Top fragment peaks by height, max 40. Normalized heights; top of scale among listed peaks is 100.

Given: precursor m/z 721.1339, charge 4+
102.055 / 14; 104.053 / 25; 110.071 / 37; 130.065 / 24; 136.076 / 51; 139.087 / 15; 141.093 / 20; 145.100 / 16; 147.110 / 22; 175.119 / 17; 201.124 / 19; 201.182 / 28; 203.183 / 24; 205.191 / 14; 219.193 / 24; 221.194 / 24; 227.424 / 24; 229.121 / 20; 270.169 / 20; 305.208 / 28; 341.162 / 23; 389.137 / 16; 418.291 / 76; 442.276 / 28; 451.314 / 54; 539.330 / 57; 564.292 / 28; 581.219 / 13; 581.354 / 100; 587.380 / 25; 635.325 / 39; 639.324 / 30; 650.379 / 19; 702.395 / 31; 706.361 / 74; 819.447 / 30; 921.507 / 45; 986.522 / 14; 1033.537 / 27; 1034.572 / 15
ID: [iTRAQ8plex]-LYPWGIVEVENPGHC[Propionamide]DFVK[iTRAQ8plex]
Chance of being right: 35%
Measured neutral mass: 2880.506 Da
Peak assignments:
ion	m/z
y1	451.314
y5	986.522
y8^2	639.324
b1	418.291
b2	581.354
b5	921.507
b6	1034.572
E immonium	102.055
H immonium	110.071
Y immonium	136.076
whole tag	305.208

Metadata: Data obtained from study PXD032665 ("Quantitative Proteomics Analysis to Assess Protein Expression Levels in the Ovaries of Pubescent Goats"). In terms of species, the sample is from Capra hircus. Experimental condition: strain: Anhui white goat; material: ovary; itraq mix: prepubertal and pubertal ovaries. Proteins were digested with trypsin. Instrument | Q Exactive HF.